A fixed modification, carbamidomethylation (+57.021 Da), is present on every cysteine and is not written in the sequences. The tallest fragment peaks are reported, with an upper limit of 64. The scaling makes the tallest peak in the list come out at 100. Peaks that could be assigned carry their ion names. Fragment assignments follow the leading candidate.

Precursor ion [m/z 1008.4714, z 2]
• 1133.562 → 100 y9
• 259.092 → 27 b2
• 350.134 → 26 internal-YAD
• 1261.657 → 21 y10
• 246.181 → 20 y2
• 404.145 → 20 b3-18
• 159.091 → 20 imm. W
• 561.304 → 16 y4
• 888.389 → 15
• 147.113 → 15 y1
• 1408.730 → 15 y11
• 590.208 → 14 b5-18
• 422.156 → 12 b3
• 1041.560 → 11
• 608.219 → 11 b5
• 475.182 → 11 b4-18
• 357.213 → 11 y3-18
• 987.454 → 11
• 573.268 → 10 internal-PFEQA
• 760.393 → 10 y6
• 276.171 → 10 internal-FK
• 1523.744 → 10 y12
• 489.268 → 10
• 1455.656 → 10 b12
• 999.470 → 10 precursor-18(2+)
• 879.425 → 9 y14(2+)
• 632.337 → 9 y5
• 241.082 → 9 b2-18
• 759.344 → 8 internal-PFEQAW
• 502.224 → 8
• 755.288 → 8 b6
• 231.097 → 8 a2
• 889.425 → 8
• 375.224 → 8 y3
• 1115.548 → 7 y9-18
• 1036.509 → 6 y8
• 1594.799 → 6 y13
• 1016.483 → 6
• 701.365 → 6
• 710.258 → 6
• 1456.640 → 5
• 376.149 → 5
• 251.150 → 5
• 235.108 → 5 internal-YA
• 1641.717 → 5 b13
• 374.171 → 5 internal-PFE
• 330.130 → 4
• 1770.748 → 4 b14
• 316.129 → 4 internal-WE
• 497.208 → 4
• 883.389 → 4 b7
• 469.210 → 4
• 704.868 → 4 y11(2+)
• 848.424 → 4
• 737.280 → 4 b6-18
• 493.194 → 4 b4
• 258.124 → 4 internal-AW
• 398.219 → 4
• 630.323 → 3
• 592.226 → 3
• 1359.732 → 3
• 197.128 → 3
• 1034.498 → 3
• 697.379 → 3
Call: EEYADFKPFEQAWEVK, 0.99
Mods: none
Monoisotopic mass: 2014.9313 Da
Matched intensity: 79%
Bonds covered: 13 of 15
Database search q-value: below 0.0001
Precursor neutral mass: 2014.928 Da
Order not shown by the fragments: F9-E10

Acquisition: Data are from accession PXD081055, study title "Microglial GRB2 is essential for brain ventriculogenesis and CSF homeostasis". The sample is from Mus musculus. Whole brain lysed in RIPA, reduced, alkylated, chloroform/methanol precipitated, LysC/trypsin digested, C18 desalted; nanoLC (nanoACQUITY C18, 180 min gradient) on Q Exactive Plus, data-dependent top-20 HCD, label-free quantification. Conditions of this sample: material: whole brain; genotype: microglia-specific Grb2 knockout (Cx3cr1-Cre Grb2 fl/fl); health: hydrocephalus. The protease here was trypsin. Recorded with HCD fragmentation (instrument: Q Exactive Plus).